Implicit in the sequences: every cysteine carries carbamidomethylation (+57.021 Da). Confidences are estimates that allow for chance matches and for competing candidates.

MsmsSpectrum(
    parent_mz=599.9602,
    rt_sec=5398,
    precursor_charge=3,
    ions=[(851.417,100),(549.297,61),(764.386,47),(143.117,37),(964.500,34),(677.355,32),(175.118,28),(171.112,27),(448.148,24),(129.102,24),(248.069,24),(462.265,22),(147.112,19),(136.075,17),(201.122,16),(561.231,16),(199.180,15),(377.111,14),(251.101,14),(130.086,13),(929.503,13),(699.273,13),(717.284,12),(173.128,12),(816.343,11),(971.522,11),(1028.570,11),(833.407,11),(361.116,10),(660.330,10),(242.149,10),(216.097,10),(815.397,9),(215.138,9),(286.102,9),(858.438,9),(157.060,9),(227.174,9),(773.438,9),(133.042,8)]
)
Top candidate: SCEALSSVLSSQSSSLR
Assignment confidence: moderate
Not ruled out: SCEALSSVISSQSSSLR (very low)
Mass alone cannot separate the I and L versions.
Measured neutral mass: 1796.859 Da
Assignments for the first candidate: {"851.42": "y8", "549.30": "y5", "764.39": "y7", "964.50": "y9", "677.36": "y6", "175.12": "y1", "448.15": "b4", "248.07": "b2", "462.27": "y4", "201.12": "int. LS", "561.23": "b5", "377.11": "b3", "717.28": "b7-18", "173.13": "int. LS-28", "833.41": "y8-18", "361.12": "int. CEA", "660.33": "y6-17", "216.10": "int. SQ", "133.04": "imm(C(cam))"}

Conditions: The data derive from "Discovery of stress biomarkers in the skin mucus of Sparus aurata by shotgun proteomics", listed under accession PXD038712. The biological source of the sample is Sparus aurata. Experimental condition: material: skin mucus; treatment: hypoxia. Enzyme used for proteolysis: trypsin. Tandem mass spectra were obtained on Q Exactive.